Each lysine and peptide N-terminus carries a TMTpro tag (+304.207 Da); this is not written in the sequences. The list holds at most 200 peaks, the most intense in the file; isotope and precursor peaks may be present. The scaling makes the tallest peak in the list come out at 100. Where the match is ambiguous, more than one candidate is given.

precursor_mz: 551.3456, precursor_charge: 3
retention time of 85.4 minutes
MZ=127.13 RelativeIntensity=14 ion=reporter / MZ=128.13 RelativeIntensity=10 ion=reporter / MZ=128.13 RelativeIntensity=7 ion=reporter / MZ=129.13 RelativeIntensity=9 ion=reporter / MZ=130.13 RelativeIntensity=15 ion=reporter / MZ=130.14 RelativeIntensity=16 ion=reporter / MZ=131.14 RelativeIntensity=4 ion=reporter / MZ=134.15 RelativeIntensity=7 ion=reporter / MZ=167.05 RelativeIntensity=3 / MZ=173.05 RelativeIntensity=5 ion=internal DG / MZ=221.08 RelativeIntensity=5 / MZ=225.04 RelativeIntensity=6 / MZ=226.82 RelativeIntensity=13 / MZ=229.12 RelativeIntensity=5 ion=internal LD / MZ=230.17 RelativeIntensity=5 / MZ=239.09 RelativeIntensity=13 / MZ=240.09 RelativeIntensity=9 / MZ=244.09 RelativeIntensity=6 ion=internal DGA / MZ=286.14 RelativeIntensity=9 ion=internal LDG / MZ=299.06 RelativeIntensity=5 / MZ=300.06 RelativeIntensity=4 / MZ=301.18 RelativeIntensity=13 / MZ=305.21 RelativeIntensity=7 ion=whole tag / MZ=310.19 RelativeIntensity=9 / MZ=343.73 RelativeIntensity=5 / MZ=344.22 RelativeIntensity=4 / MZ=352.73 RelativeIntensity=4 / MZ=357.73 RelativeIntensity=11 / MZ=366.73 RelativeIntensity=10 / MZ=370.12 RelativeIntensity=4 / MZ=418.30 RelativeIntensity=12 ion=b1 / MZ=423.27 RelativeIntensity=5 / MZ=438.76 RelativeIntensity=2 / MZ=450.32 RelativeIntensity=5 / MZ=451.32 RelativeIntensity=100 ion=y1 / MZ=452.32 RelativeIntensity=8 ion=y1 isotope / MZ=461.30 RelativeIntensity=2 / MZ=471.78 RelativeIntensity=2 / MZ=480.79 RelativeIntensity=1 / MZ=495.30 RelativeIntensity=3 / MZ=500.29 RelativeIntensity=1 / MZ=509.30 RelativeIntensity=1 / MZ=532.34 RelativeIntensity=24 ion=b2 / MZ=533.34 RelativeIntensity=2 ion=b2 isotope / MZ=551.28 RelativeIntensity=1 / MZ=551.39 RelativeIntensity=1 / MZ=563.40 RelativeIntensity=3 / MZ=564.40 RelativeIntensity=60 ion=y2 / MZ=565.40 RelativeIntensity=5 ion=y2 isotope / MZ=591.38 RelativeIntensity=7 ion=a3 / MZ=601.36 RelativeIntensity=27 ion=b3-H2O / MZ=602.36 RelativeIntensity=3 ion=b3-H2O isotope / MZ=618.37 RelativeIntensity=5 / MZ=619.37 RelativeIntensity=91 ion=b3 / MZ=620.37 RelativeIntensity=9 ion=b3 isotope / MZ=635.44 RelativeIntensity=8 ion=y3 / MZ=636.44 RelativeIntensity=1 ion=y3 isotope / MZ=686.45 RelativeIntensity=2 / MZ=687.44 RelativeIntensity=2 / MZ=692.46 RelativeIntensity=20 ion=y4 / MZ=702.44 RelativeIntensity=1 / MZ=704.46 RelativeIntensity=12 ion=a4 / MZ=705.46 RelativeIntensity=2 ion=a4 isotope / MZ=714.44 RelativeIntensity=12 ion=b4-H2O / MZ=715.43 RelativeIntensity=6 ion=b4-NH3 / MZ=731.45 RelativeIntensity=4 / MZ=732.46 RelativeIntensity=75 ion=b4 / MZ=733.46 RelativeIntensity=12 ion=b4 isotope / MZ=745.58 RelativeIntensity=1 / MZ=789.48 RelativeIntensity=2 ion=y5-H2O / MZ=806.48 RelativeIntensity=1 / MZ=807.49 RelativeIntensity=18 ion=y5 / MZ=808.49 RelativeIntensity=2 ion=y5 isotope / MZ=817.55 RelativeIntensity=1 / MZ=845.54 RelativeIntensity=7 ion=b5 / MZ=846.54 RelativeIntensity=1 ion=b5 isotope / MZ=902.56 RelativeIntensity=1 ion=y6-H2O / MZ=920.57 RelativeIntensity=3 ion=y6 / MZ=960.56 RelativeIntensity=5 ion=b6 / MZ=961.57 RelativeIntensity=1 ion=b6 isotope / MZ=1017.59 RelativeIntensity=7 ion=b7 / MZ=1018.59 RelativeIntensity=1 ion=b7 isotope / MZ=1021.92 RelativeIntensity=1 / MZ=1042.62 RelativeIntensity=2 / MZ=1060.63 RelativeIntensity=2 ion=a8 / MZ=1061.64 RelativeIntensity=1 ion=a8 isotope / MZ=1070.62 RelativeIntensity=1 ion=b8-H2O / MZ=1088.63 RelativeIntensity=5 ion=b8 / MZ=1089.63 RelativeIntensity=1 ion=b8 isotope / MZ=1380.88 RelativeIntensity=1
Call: LNSLLDGALK (very high, 99%)
Chemical formula: C62[13C]14H132N14[15N]4O21 | Error: -1.0 ppm | Order not shown by the fragments: none

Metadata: The peptides come from proteins digested with trypsin. Instrument of acquisition: Orbitrap Fusion Lumos.